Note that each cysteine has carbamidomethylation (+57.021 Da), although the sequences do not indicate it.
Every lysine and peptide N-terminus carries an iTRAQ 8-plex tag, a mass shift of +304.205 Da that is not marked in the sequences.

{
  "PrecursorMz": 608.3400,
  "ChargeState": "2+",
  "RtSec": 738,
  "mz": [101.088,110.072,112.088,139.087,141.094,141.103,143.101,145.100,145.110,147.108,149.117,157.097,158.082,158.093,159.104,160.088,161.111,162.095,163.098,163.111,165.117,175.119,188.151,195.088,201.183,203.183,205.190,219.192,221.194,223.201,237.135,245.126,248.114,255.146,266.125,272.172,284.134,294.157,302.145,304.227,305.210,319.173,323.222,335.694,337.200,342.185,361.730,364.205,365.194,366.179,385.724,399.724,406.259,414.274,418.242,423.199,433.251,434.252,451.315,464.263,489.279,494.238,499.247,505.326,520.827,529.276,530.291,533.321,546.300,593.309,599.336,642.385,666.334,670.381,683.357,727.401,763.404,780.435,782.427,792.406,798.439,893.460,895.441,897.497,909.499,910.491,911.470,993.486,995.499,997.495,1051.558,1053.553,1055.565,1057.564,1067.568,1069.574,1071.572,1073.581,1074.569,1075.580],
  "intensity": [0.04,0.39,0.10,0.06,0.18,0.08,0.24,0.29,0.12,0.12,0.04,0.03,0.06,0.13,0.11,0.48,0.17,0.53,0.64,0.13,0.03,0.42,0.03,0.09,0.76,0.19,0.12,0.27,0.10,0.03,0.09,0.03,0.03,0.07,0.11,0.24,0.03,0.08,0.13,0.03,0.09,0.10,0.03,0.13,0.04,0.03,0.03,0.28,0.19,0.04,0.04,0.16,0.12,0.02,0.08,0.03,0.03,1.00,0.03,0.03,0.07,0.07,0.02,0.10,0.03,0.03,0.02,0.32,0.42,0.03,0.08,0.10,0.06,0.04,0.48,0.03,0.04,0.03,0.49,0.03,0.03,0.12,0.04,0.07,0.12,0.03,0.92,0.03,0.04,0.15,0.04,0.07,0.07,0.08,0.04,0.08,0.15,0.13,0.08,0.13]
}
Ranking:
* EVHGAVGSR (0.99)
PTMs: only the fixed ones
Calculated mass: 1214.6674 Da
Precursor mass error: -1.6 ppm
Taxon: Homo sapiens
Peak identities:
110.072	imm(H)
112.088	imm(R-NH3)
158.093	y_1-NH3
175.119	y_1
245.126	y_2-NH3
266.125	int(HGA)
294.157	int(VHG)
302.145	y_3-NH3
305.210	cleaved tag
319.173	y_3
342.185	y_7++
364.205	b_4++
365.194	int(VHGA)
399.724	b_5++
406.259	a_1
418.242	y_4
434.252	b_1
489.279	y_5
505.326	a_2
529.276	y_6-NH3
533.321	b_2
546.300	y_6
599.336	precursor-H2O++
642.385	a_3
666.334	y_7-NH3
670.381	b_3
683.357	y_7
727.401	b_4
780.435	b_5-H2O
782.427	y_8
798.439	b_5
897.497	b_6

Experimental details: The sample comes from Homo sapiens. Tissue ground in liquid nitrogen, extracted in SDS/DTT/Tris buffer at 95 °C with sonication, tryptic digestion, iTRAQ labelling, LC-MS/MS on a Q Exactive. Recorded for this sample: material: uterosacral ligament connective tissue. Proteins were cut into peptides with trypsin. The instrument used was Q Exactive.